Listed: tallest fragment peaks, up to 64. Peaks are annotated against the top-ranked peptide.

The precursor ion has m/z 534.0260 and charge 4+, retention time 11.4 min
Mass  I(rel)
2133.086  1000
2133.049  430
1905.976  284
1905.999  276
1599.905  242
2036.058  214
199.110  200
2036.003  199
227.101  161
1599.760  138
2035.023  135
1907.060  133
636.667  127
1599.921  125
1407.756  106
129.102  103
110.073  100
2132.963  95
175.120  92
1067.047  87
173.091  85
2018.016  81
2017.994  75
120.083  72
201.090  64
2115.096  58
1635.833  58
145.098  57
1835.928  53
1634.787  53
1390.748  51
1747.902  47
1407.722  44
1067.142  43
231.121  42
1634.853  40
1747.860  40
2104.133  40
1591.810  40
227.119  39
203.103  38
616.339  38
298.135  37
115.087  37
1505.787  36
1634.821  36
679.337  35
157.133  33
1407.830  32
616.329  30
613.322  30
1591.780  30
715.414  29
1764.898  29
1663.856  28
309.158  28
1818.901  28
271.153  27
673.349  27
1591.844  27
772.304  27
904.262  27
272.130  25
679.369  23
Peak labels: immonium H 110.07, y1 175.12, a2 199.11, b2 227.10, b3 298.14, y17^3+ 679.34, y11-NH3 1390.75, y11 1407.76, y13-NH3 1634.79, y14-NH3 1747.90, y14 1764.90, y15-NH3 1818.90, y15 1835.93, y17-H2O 2018.02, y17 2036.00, precursor 2133.05
Interpretation: PEAALEDNLARIRENHER - 90%
Modified residues: none
Molecular formula: C88H145N31O31
Monoisotopic mass: 2132.0723 Da
Intensity explained: 28%
Cleavages seen: 6 of 17
Stretches of unproven order: L5-D7, N8-E17

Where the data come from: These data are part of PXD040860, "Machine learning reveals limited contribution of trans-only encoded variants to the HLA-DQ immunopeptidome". In terms of species, the sample is from Homo sapiens. The sample: run type: fraction series; strain: IHW09090; material: HLA-homozygous B lymphoblastoid cells; medium: RPMI with 15% fetal bovine serum and sodium pyruvate; extract: HLA-DQ-bound peptides (SPVL3 antibody affinity eluate); fraction: RP-HPLC fraction 20. These are peptides measured without any protease digest. Tandem mass spectra were obtained on TripleTOF 5600.